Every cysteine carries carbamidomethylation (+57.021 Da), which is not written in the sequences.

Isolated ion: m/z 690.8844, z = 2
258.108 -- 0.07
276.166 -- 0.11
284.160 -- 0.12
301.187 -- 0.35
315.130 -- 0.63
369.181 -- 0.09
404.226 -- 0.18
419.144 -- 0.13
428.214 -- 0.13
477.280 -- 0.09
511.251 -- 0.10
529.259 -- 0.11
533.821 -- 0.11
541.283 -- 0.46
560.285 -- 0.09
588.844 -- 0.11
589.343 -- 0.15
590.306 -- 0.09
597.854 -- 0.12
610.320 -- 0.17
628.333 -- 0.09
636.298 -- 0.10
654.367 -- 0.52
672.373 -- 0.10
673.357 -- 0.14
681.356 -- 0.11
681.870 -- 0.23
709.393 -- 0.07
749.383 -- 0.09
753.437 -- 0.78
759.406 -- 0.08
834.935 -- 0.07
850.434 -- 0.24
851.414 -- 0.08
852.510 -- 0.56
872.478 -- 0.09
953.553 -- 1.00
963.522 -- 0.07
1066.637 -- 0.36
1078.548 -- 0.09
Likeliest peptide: GEQLTVVLHQTR - confident, 99%
Modified residues: none | Theoretical neutral mass: 1379.7521 Da | Matched intensity: 74% | Bonds covered: 9 of 11 | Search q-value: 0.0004 | Peptide ends: one end was not made by the enzyme
Peaks accounted for:
258.108 -- 0.07 [internal EQ]
276.166 -- 0.11 [y2]
284.160 -- 0.12 [none]
301.187 -- 0.35 [none]
315.130 -- 0.63 [b3]
369.181 -- 0.09 [none]
404.226 -- 0.18 [y3]
419.144 -- 0.13 [none]
428.214 -- 0.13 [b4]
477.280 -- 0.09 [y8++]
511.251 -- 0.10 [b5-H2O]
529.259 -- 0.11 [b5]
533.821 -- 0.11 [y9++]
541.283 -- 0.46 [y4]
560.285 -- 0.09 [none]
588.844 -- 0.11 [y10-H2O++]
589.343 -- 0.15 [y10-NH3++]
590.306 -- 0.09 [none]
597.854 -- 0.12 [y10++]
610.320 -- 0.17 [b6-H2O]
628.333 -- 0.09 [b6]
636.298 -- 0.10 [none]
654.367 -- 0.52 [y5]
672.373 -- 0.10 [none]
673.357 -- 0.14 [none]
681.356 -- 0.11 [none]
681.870 -- 0.23 [precursor-H2O++]
709.393 -- 0.07 [b7-H2O]
749.383 -- 0.09 [none]
753.437 -- 0.78 [y6]
759.406 -- 0.08 [none]
834.935 -- 0.07 [none]
850.434 -- 0.24 [none]
851.414 -- 0.08 [none]
852.510 -- 0.56 [y7]
872.478 -- 0.09 [none]
953.553 -- 1.00 [y8]
963.522 -- 0.07 [none]
1066.637 -- 0.36 [y9]
1078.548 -- 0.09 [none]

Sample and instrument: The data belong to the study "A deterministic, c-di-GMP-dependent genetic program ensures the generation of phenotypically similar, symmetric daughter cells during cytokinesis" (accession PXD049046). The origin of the sample is Myxococcus xanthus. The sample: material: cells; treatment: biotin 100 µM and cephalexin 35 µg/ml; time: 4 h; medium: 1% CTT liquid medium; extract: streptavidin enrichment of biotinylated proteins, on-bead tryptic digest. The peptides come from proteins digested with trypsin. Fragmentation by HCD; spectra measured on Orbitrap Exploris 480.